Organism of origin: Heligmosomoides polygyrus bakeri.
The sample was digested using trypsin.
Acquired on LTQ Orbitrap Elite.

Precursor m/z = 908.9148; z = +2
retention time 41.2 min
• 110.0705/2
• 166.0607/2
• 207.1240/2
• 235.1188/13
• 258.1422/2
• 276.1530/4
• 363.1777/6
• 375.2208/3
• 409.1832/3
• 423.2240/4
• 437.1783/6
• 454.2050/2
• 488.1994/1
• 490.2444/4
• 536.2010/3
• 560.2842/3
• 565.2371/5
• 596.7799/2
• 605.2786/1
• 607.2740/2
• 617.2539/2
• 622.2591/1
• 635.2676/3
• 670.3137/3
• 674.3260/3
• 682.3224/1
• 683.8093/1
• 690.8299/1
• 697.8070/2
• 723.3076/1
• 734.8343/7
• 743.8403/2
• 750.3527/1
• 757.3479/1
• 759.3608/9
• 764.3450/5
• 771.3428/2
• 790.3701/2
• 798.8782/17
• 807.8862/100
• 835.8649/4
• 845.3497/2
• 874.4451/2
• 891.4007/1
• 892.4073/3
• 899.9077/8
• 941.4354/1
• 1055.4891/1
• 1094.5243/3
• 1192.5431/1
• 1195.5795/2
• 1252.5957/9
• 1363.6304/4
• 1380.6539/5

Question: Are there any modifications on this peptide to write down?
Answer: No modification to report.

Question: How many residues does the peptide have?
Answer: Length: 16 residues.

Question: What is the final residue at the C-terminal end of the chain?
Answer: The residue is lysine (K).

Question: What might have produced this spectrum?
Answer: SDPHQGTGYTVNHFEK, 99%

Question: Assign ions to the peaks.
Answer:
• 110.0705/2 imm. H
• 166.0607/2 ?
• 207.1240/2 int PH-CO
• 235.1188/13 int PH
• 258.1422/2 y2-H2O+
• 276.1530/4 y2+
• 363.1777/6 int PHQ
• 375.2208/3 ?
• 409.1832/3 a4+
• 423.2240/4 y3+
• 437.1783/6 b4+
• 454.2050/2 ?
• 488.1994/1 ?
• 490.2444/4 ?
• 536.2010/3 ?
• 560.2842/3 y4+
• 565.2371/5 b5+
• 596.7799/2 ?
• 605.2786/1 ?
• 607.2740/2 ?
• 617.2539/2 ?
• 622.2591/1 b6+
• 635.2676/3 ?
• 670.3137/3 ?
• 674.3260/3 y5+
• 682.3224/1 y12-NH3++
• 683.8093/1 ?
• 690.8299/1 y12++
• 697.8070/2 b13++
• 723.3076/1 b7+
• 734.8343/7 ?
• 743.8403/2 ?
• 750.3527/1 y13-H2O++
• 757.3479/1 ?
• 759.3608/9 y13++
• 764.3450/5 ?
• 771.3428/2 b14++
• 790.3701/2 ?
• 798.8782/17 y14-H2O++
• 807.8862/100 y14++
• 835.8649/4 b15++
• 845.3497/2 ?
• 874.4451/2 y7+
• 891.4007/1 ?
• 892.4073/3 ?
• 899.9077/8 precursor-H2O++
• 941.4354/1 ?
• 1055.4891/1 ?
• 1094.5243/3 y9+
• 1192.5431/1 ?
• 1195.5795/2 y10+
• 1252.5957/9 y11+
• 1363.6304/4 y12-NH3+
• 1380.6539/5 y12+

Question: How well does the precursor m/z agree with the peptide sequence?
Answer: The m/z calculates to 908.9161, so the error is -1.4 ppm.